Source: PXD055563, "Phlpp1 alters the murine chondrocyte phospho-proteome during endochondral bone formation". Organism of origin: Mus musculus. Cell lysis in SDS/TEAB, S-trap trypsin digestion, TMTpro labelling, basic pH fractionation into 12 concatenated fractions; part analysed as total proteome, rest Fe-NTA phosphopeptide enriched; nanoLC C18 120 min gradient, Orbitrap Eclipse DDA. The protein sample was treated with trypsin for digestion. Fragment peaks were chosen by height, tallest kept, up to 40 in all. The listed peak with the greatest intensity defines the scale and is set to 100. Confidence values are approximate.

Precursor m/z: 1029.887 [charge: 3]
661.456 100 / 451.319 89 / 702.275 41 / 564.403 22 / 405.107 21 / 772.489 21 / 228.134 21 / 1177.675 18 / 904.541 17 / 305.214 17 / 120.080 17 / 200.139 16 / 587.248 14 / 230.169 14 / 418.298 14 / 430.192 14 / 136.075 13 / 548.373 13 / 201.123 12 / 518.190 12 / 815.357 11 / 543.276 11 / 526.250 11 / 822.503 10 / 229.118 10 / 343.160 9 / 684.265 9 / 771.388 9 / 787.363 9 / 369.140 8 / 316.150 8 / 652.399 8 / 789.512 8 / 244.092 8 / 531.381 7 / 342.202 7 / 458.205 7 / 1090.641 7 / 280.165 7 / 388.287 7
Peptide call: NLSDLIDLVPSLC[+57.0215]EDLLSSVDQPLK[+304.2071]
Confidence: 90%
Chemical formula: C129[13C]7H228N30[15N]2O46S
Calculated mass: 3086.6382 Da
Explained intensity: 78%
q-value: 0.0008
Observed mass: 3086.639 Da
Fragment annotation: y1 451.319 | y2 564.403 | y3 661.456 | y4 789.512 | y5 904.541 | y7 1090.641 | y8 1177.675 | b2 228.134 | b4 430.192 | b5 543.276 | b7 771.388 | y4-NH3 772.489 | b5-NH3 526.250 | a2 200.139 | int(LS) 201.123 | int(DL) 229.118 | int(DQ) 244.092 | int(LSD) 316.150 | int(DLI) 342.202 | int(VDQ) 343.160 | int(C[+57.0215]ED) 405.107 | int(PSLC[+57.0215]) 458.205 | int(LC[+57.0215]ED) 518.190 | int(PSLC[+57.0215]E) 587.248 | int(PSLC[+57.0215]ED) 702.275 | tag ion 305.214